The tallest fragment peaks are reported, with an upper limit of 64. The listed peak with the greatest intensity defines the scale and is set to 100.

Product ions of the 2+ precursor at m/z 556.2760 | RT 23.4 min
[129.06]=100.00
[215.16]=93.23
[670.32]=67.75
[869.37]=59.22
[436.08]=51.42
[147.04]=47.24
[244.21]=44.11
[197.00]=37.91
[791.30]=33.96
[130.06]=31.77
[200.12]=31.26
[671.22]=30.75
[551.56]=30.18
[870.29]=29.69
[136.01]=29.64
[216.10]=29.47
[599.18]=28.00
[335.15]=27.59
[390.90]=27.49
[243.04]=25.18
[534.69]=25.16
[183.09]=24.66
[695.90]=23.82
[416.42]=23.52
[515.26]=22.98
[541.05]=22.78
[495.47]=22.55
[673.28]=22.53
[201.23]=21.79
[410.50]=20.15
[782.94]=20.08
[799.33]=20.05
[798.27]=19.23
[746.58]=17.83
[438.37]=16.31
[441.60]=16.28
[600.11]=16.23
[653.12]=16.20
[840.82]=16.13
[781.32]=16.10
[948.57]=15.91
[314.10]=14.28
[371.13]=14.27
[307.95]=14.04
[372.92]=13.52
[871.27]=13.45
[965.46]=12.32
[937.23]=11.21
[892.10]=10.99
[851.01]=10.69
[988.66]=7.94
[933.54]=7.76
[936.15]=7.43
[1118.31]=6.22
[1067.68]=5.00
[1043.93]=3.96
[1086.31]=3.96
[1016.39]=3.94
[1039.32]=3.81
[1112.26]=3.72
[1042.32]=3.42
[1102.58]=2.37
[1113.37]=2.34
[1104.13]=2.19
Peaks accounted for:
- y1 +K, 147.04
- y3 +GM, 335.15
- y4 +T, 436.08
- y5 +Y, 599.18
- y6 +A, 670.32
- y7 +Q, 798.27
- y8 +A, 869.37
- b2 +EI, 243.04
- b3 +A, 314.10
- y1-H2O, 129.06
- y7-NH3, 781.32
- a2, 215.16
- b9 or y9-NH3, 965.46
- imm(Y), 136.01
- y6 13C, 671.22
- y8 13C, 870.29
Assignment: EIAQAYTGMK
Est. probability: 0.99
Runners-up: none in contention
Molecular formula: C48H78N12O16S; Monoisotopic mass: 1110.5379 Da; Mass error: -0.4 ppm; Share of listed intensity explained: 45%; Cleavages seen: 7 of 9; Measured neutral mass: 1110.537 Da; Order taken from the database: E1-I2, G8-M9

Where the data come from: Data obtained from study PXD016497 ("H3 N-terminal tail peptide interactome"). Source species: Xenopus laevis. Conditions of this sample: material: egg extract; extract: biotinylated H3.3 N-terminal tail peptide pull-down, streptavidin beads. Cleavage enzyme: trypsin. For these measurements the instrument was Orbitrap Fusion and fragmentation was done by HCD. Fragments were measured at unit resolution, so match them within 0.5 m/z.